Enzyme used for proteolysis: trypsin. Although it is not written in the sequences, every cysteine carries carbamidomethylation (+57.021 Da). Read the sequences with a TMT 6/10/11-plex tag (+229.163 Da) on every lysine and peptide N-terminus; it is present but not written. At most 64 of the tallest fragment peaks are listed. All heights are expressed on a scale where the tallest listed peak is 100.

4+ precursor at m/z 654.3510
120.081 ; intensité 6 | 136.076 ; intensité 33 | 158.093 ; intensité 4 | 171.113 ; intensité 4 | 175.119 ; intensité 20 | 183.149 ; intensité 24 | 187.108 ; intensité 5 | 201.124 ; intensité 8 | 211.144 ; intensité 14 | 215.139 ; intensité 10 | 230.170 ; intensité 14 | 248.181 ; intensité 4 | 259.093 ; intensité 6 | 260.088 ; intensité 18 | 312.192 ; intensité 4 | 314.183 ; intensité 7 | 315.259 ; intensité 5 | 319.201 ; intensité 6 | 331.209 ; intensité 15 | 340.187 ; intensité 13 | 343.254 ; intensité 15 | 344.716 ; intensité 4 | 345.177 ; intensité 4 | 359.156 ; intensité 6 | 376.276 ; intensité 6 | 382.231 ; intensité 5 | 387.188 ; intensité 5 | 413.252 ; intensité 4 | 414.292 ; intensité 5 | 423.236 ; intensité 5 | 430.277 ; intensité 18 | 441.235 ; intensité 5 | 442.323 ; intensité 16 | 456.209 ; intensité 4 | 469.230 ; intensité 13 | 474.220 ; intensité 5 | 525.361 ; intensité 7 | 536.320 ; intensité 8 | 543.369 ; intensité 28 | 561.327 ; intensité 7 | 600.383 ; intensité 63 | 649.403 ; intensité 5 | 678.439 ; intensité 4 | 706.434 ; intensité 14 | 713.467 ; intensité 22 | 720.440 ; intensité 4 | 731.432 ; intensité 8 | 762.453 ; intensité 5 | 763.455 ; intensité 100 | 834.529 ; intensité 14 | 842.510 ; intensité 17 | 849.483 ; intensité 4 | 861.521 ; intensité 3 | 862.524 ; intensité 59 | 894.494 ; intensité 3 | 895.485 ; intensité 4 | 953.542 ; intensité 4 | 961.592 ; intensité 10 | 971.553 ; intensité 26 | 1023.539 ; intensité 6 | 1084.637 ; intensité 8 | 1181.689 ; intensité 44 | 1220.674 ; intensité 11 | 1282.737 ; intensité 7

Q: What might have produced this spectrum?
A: LAM(ox)IGYEVVTAADGEEALITFR
Confidence: very high

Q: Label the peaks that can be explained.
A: F immonium (120.081), Y immonium (136.076), y_1-NH3 (158.093), y_1 (175.119), intact tag (230.170), a_1 (315.259), b_1 (343.254), b_2 (414.292), y_3 (423.236), y_4 (536.320), b_3 (561.327), y_5 (649.403), y_6 (720.440), b_5 (731.432), y_7 (849.483), b_6 (894.494), b_7 (1023.539)
Probable co-eluting peptide: LVTYGVVSGDITPIEEIGIVGVR [z=4] - y_3 (331.209), y_4 (430.277), b_2 (442.323), b_3 (543.369), y_6 (600.383), b_4 (706.434), y_7 (713.467), b_5 (763.455), y_8 (842.510), b_6 (862.524), b_7 (961.592), y_9 (971.553), y_10 (1084.637), y_11 (1181.689), b_10 (1220.674), y_12 (1282.737)